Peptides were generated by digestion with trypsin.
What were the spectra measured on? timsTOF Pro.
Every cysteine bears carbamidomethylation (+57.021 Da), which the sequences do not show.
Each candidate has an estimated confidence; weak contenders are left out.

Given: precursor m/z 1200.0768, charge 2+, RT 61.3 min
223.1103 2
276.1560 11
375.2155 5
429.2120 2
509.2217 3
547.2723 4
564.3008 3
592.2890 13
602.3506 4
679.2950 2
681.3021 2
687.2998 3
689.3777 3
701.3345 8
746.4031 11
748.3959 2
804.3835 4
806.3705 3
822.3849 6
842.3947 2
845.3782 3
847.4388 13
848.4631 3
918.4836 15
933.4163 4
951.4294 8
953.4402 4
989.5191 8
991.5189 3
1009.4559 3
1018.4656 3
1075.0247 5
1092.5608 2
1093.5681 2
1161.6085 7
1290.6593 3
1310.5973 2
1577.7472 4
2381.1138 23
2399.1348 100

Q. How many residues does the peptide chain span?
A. It has 23 residues.

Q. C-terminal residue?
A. Lysine [K].

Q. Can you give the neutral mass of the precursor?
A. Taking the proton mass 1.00728 off the m/z and then multiplying by 2 gives 2398.139 Da.

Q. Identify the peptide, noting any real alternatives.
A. SYIEVTEEGTEATAATGSNIVEK [99%]

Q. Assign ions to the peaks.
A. 223.1103 a2; 276.1560 y2; 564.3008 a5; 592.2890 b5; 602.3506 y5; 689.3777 y6; 746.4031 y7; 804.3835 b7-H2O; 822.3849 b7; 845.3782 y17-NH3(2+); 847.4388 y8; 918.4836 y9; 933.4163 b8-H2O; 951.4294 b8; 989.5191 y10; 1075.0247 y21(2+); 1161.6085 y12; 1290.6593 y13; 1577.7472 y16; 2399.1348 precursor

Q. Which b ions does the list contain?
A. b5, b7 and b8.

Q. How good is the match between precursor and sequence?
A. By calculation the m/z is 1200.0766, which means an error of +0.1 ppm.

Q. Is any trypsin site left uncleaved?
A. None were missed.

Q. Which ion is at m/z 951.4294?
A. Assignment for m/z 951.4294: b8, i.e. the first 8 residues (SYIEVTEE), charge 1+.